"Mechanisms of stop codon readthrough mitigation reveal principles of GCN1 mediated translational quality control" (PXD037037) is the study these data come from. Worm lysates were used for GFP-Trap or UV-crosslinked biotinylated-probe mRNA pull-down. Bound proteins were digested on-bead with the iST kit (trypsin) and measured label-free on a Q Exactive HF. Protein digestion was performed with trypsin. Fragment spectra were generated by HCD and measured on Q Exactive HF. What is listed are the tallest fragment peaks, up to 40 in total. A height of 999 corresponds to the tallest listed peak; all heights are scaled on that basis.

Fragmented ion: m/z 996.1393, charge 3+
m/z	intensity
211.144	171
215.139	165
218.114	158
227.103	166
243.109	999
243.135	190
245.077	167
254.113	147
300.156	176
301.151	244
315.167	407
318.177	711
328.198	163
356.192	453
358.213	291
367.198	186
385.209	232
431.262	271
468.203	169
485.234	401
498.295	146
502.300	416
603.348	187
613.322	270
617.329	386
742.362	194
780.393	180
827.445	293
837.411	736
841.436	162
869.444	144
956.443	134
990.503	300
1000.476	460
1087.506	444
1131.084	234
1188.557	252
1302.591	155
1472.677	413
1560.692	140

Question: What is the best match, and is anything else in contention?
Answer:
* NAGLEPSSIIDEVTGNSNTSYGYDALNGK, probability 99%

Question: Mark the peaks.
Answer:
  318.18 y3 +NGK
  431.26 y4 +L
  502.30 y5 +A
  617.33 y6 +D
  780.39 y7 +Y
  837.41 y8 +G
  1000.48 y9 +Y
  1087.51 y10 +S
  1188.56 y11 +T
  1302.59 y12 +N
  1560.69 y15 +GNS
  243.11 b3 +NAG
  356.19 b4 +L
  485.23 b5 +E
  869.44 b9
  301.15 y3-NH3
  328.20 a4
  215.14 internal LE-CO
  227.10 internal EP
  243.14 internal LE
  245.08 internal DE
  300.16 internal GLE
  385.21 internal PSSI
  498.30 internal PSSII
  613.32 internal PSSIID